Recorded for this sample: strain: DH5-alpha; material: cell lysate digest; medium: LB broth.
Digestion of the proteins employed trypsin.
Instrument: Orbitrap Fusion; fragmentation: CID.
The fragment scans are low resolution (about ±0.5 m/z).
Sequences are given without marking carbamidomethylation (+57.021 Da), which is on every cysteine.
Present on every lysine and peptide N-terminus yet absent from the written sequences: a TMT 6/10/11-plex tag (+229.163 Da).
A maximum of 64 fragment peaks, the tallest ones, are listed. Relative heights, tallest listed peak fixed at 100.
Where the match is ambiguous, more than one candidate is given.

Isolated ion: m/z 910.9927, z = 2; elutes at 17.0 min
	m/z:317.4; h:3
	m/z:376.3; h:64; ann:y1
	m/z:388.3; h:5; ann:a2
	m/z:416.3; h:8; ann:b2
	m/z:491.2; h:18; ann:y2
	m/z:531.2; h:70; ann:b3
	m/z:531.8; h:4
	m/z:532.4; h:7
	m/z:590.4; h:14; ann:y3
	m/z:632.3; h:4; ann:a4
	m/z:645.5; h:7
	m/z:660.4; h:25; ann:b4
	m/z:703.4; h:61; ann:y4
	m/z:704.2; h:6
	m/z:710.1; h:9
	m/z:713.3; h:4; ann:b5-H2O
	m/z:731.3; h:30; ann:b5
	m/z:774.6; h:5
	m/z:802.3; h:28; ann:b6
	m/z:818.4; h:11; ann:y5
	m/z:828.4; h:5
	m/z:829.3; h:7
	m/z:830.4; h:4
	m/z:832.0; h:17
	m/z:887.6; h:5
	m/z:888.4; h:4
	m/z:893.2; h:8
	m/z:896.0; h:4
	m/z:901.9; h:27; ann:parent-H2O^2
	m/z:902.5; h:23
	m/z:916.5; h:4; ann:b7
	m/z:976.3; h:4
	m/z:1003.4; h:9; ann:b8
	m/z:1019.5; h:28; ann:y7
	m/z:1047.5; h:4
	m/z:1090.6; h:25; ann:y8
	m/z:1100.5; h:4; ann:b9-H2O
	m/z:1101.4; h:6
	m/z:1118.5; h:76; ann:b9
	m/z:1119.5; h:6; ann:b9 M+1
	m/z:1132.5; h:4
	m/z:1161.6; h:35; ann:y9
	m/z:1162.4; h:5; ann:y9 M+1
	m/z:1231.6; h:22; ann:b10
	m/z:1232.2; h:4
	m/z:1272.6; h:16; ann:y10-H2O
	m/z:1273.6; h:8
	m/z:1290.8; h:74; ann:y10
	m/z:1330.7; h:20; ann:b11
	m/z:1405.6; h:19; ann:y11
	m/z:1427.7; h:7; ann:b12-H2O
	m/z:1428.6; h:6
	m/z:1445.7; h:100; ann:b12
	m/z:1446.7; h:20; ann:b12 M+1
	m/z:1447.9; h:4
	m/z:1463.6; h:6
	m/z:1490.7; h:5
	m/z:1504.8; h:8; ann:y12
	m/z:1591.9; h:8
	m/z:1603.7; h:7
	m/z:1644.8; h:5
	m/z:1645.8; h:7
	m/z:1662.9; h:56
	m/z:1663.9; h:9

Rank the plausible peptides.
SVDEAANSDIVDK
Assignment confidence: 99%

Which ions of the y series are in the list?
y1, y2, y3, y4, y5, y7, y8, y9, y10, y11 and y12.